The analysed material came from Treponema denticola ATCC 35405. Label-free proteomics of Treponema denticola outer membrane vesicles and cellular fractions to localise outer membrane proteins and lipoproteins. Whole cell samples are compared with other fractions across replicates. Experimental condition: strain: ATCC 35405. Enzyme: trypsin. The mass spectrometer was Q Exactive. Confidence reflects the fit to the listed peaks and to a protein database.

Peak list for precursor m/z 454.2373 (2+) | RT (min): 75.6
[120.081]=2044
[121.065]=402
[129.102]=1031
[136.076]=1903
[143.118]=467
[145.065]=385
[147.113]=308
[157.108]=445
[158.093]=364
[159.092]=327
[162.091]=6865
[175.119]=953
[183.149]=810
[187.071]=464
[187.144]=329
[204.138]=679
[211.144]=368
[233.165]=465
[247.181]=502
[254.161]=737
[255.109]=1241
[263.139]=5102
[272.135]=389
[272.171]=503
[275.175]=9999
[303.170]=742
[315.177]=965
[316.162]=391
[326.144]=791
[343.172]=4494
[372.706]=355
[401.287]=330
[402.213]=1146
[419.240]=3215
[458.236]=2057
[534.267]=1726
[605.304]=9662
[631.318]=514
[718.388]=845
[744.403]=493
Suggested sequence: [+26.0157]-YLADRPF 85%
Precursor mass error: +0.1 ppm; Intensity explained: 76%; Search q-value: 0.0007; Source protein: Pyruvate ferredoxin/flavodoxin oxidoreductase family protein (TDE_0665, Q73PY0); Position in protein: 1180-1186; Species: Treponema denticola; Observed mass: 906.460 Da
Marked peaks:
- 120.08: F immonium
- 136.08: Y immonium
- 162.09: a1
- 187.07: int AD
- 254.16: int RP
- 263.14: y2
- 272.14: int DR
- 275.18: a2
- 303.17: b2
- 343.17: int ADR
- 402.21: y3-NH3
- 419.24: y3
- 534.27: y4
- 605.30: y5
- 718.39: y6